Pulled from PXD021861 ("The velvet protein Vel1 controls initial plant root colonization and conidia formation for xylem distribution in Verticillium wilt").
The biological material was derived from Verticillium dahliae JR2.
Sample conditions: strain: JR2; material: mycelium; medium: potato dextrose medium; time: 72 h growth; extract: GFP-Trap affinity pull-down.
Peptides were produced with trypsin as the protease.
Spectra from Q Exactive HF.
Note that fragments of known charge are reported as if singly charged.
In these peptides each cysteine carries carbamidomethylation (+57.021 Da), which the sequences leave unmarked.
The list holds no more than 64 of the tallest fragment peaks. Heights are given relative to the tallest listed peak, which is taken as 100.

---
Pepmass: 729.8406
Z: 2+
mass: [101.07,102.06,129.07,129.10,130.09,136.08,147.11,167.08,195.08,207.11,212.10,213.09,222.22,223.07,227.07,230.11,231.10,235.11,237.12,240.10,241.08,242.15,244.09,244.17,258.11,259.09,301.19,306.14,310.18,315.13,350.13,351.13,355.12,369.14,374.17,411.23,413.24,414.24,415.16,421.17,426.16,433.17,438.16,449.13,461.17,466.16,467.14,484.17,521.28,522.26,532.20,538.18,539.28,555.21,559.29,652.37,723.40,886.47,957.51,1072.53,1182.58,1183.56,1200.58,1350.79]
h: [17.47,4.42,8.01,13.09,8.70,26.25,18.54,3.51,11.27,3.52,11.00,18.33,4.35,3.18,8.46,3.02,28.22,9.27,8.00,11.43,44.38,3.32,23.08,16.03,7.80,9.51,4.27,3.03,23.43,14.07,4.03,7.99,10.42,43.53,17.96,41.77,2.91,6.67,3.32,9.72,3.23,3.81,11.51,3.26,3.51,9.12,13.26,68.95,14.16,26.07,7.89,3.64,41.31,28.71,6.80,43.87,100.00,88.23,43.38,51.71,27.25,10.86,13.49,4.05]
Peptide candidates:
1. EEQDAYAIQTYK (99%)
Modified residues: none
Theoretical neutral mass: 1457.6674 Da
Precursor mass error: -0.5 ppm
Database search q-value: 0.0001
Species: Verticillium dahliae
Measured neutral mass: 1457.667 Da
Peak identities: 101.07 (imm(Q)); 102.06 (a1); 129.10 (y1-H2O); 130.09 (y1-NH3); 136.08 (imm(Y)); 147.11 (y1); 207.11 (internal AY-CO); 212.10 (internal QT-H2O); 230.11 (internal QT); 231.10 (a2); 235.11 (internal AY); 240.10 (internal EQ-H2O); 241.08 (b2-H2O); 242.15 (internal IQ); 244.09 (internal QD); 258.11 (internal EQ); 259.09 (b2); 306.14 (internal AYA); 310.18 (y2); 315.13 (internal QDA); 350.13 (internal DAY); 369.14 (b3-H2O); 411.23 (y3); 414.24 (internal AIQT); 421.17 (internal DAYA); 484.17 (b4-H2O); 522.26 (y4-NH3); 539.28 (y4); 555.21 (b5-H2O); 652.37 (y5); 723.40 (y6); 886.47 (y7); 957.51 (y8); 1072.53 (y9); 1182.58 (y10-H2O); 1183.56 (y10-NH3); 1200.58 (y10)